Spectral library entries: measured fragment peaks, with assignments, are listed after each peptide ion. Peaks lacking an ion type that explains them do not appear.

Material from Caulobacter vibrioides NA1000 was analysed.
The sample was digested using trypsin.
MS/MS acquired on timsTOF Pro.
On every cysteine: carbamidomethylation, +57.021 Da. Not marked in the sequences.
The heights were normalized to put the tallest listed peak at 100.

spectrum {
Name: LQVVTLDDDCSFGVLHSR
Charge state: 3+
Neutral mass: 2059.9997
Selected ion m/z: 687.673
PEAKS
mz 214.152, height 2, ion a2+
mz 242.149, height 34, ion b2+
mz 262.150, height 10, ion y2+
mz 282.180, height 4, ion int. VVT-H2O
mz 300.189, height 9, ion int. VVT
mz 306.184, height 2, ion y5++
mz 324.189, height 2, ion b3-NH3+
mz 327.202, height 3, ion int. QVV
mz 330.168, height 5, ion int. TLD
mz 341.217, height 33, ion b3+
mz 344.147, height 3, ion int. LDD
mz 346.085, height 4, ion int. DDD
mz 399.209, height 35, ion y3+
mz 412.290, height 4, ion a4+
mz 413.277, height 3, ion int. VVTL
mz 429.233, height 3, ion int. VTLD
mz 440.284, height 10, ion b4+
mz 445.191, height 4, ion int. TLDD
mz 459.171, height 6, ion int. LDDD
mz 506.119, height 3, ion int. DDDC
mz 512.293, height 56, ion y4+
mz 523.324, height 8, ion b5-H2O+
mz 541.334, height 7, ion b5+
mz 611.359, height 9, ion y5+
mz 646.786, height 6, ion y11++
mz 654.414, height 2, ion b6+
mz 668.383, height 44, ion y6+
mz 815.453, height 26, ion y7+
mz 902.484, height 22, ion y8+
mz 1044.500, height 2, ion y9-H2O+
mz 1062.514, height 24, ion y9+
mz 1177.544, height 8, ion y10+
mz 1292.571, height 11, ion y11+
mz 1389.580, height 4, ion y12-H2O+
mz 1407.595, height 42, ion y12+
mz 1520.679, height 34, ion y13+
mz 1603.714, height 9, ion y14-H2O+
mz 1621.728, height 82, ion y14+
mz 1702.787, height 7, ion y15-H2O+
mz 1720.796, height 79, ion y15+
mz 1801.850, height 10, ion y16-H2O+
mz 1819.862, height 100, ion y16+
mz 1929.914, height 10, ion y17-H2O+
mz 1930.912, height 14, ion y17-NH3+
mz 1947.926, height 7, ion y17+
}
Confidence: 99%

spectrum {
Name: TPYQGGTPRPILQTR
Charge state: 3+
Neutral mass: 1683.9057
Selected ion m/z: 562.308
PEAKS
mz 233.127, height 13, ion int. PY-CO
mz 261.121, height 4, ion int. PY
mz 292.130, height 5, ion int. YQ
mz 344.160, height 5, ion b3-H2O+
mz 362.171, height 9, ion b3+
mz 389.181, height 6, ion int. PYQ
mz 404.228, height 1, ion y3+
mz 479.742, height 3, ion b9++
mz 482.290, height 2, ion y8-NH3++
mz 490.227, height 7, ion b4+
mz 490.802, height 4, ion y8++
mz 496.276, height 6, ion y13+++
mz 541.319, height 2, ion y9++
mz 547.248, height 2, ion b5+
mz 586.263, height 2, ion b6-H2O+
mz 589.340, height 3, ion y11-H2O++
mz 630.385, height 2, ion y5+
mz 641.355, height 10, ion b12++
mz 653.866, height 13, ion y12-NH3++
mz 662.378, height 64, ion y12++
mz 705.325, height 1, ion b7+
mz 709.429, height 2, ion y6-H2O+
mz 727.441, height 18, ion y6+
mz 735.401, height 7, ion y13-NH3++
mz 866.514, height 2, ion y7-NH3+
mz 980.595, height 4, ion y8+
mz 1138.670, height 12, ion y10+
mz 1195.690, height 100, ion y11+
mz 1305.745, height 6, ion y12-H2O+
mz 1486.811, height 99, ion y13+
mz 1566.827, height 7, ion y14-NH3+
mz 1583.867, height 93, ion y14+
mz 1684.908, height 95, ion precursor+
}
Confidence: 99%

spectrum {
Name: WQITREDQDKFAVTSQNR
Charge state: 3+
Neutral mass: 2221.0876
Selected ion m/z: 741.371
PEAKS
mz 287.148, height 2, ion a2+
mz 315.142, height 1, ion b2+
mz 504.252, height 4, ion y4+
mz 525.785, height 4, ion y9++
mz 605.295, height 9, ion y5+
mz 650.818, height 1, ion b10++
mz 704.364, height 3, ion y6+
mz 704.850, height 1, ion y12++
mz 724.355, height 2, ion b11++
mz 759.884, height 1, ion b12++
mz 775.407, height 9, ion y7+
mz 859.919, height 2, ion b14++
mz 922.469, height 9, ion y8+
mz 954.491, height 2, ion y16++
mz 1024.503, height 3, ion b17++
mz 1155.521, height 1, ion b9-NH3+
mz 1172.531, height 1, ion b9+
mz 1519.702, height 4, ion y13-H2O+
mz 2222.094, height 100, ion precursor+
}
Confidence: 99%

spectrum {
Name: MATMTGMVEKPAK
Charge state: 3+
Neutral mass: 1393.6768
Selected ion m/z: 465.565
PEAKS
mz 276.137, height 10, ion a3+
mz 286.127, height 17, ion b3-H2O+
mz 304.130, height 10, ion b3+
mz 315.201, height 100, ion y3+
mz 417.179, height 12, ion int. GMVE
mz 421.159, height 14, ion int. MTGM
mz 443.297, height 45, ion y4+
mz 471.759, height 12, ion y9-H2O++
mz 472.255, height 34, ion y9-NH3++
mz 546.281, height 10, ion y10++
mz 572.341, height 35, ion y5+
mz 588.295, height 11, ion y11-NH3++
mz 596.806, height 12, ion y11++
mz 671.411, height 95, ion y6+
mz 802.447, height 14, ion y7+
mz 859.471, height 51, ion y8+
mz 960.519, height 34, ion y9+
}
Confidence: 99%